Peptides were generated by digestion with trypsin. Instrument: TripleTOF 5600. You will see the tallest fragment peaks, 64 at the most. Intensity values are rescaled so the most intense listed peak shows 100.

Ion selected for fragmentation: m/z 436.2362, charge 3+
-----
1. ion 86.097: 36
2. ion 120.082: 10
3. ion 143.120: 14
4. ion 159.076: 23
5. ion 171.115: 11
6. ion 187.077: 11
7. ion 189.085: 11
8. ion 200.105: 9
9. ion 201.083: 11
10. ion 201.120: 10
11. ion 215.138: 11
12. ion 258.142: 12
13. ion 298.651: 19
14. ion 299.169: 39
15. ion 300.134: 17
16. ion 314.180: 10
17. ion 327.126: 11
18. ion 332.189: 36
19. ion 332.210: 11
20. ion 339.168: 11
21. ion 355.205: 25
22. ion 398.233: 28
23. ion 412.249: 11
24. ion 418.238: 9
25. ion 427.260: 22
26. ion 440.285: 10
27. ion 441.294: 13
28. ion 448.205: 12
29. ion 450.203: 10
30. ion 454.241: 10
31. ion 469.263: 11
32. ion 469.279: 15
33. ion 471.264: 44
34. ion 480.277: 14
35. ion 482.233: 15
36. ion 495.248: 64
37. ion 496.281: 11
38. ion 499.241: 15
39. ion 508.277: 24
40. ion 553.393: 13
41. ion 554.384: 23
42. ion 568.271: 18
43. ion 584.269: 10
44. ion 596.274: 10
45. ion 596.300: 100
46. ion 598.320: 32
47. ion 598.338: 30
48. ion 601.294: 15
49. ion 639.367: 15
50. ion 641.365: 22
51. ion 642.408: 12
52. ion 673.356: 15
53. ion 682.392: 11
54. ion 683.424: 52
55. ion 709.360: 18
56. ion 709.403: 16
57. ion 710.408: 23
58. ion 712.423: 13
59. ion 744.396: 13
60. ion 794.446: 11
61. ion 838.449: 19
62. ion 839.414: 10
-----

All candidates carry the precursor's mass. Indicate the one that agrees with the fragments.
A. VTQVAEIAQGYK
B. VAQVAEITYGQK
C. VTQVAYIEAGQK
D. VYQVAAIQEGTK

Pick B, VAQVAEITYGQK.

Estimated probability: 0.99
Assignments: immonium L/I = 86.097; a2 = 143.120; b2 = 171.115; y2-NH3 = 258.142; y5++ = 298.651; b3 = 299.169; y3-H2O = 314.180; y3 = 332.189; y6++ = 355.205; b4 = 398.233; b5 = 469.279; y4 = 495.248; y5 = 596.300; b6 = 598.320; b8-H2O = 794.446